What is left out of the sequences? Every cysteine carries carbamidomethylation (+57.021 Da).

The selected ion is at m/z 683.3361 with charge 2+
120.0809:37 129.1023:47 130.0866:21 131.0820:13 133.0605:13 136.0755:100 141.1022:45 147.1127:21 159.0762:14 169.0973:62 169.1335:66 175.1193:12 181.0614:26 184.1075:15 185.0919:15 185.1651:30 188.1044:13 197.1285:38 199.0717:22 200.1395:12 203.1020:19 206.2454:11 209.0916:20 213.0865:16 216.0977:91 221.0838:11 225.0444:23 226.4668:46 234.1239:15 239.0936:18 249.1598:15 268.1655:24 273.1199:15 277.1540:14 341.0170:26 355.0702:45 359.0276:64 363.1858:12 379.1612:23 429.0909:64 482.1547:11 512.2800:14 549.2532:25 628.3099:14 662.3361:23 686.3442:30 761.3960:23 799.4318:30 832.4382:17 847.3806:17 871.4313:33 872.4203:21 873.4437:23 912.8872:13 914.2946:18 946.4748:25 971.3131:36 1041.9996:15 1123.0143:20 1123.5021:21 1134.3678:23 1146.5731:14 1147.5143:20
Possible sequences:
  SANFNAVIGESEK, 0.90
Formula: C58H92N16O22 | Explained intensity: 18% | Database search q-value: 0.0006 | Measured neutral mass: 1364.658 Da | Order not shown by the fragments: S1-A2, G9-E10, S11-E12
Fragment ions: 120.0809 [imm(F)]; 129.1023 [y1-H2O]; 130.0866 [y1-NH3]; 131.0820 [a2]; 147.1127 [y1]; 159.0762 [b2]; 273.1199 [b3]; 363.1858 [y3]; 549.2532 [y5]; 662.3361 [y6]; 761.3960 [y7]; 832.4382 [y8]; 946.4748 [y9]

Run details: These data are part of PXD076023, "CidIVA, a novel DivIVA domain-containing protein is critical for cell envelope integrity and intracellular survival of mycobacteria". Sample conditions: organism: Mycobacterium smegmatis; material: cell lysate immunoprecipitate; treatment: anti-FLAG pull-down; time: 12 h growth. Digested with trypsin. The measurements used orbitrap as the mass spectrometer and HCD for fragmentation.